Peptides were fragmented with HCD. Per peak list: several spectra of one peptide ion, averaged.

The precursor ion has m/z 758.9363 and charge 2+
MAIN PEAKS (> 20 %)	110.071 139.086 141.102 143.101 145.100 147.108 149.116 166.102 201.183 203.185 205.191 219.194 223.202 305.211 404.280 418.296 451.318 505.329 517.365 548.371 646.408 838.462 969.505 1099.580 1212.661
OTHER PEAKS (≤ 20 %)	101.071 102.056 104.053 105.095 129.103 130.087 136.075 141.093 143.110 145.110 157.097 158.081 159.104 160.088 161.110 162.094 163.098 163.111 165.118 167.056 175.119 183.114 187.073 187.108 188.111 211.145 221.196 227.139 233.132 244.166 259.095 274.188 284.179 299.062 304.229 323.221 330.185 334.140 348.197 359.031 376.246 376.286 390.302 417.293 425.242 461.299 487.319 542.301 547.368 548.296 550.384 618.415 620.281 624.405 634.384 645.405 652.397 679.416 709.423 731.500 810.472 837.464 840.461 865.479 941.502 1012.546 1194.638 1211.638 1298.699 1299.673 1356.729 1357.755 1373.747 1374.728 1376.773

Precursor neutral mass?
1515.858 Da. Working: subtract the proton mass 1.00728 from the m/z, then multiply by 2.

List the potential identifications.
(+304.21)-ISFGEMPK(+304.21)
Reliability: 0.99

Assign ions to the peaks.
102.056: imm(E) | 104.053: imm(M) | 305.211: tag ion | 334.140: internal-FGE | 390.302: a1 | 418.296: b1 | 451.318: y1 | 487.319: b2-H2O | 505.329: b2 | 548.371: y2 | 624.405: a3 | 634.384: b3-H2O | 652.397: b3 | 679.416: y3 | 709.423: b4 | 810.472: a5 | 838.462: b5 | 865.479: y5 | 941.502: a6 | 969.505: b6 | 1012.546: y6 | 1099.580: y7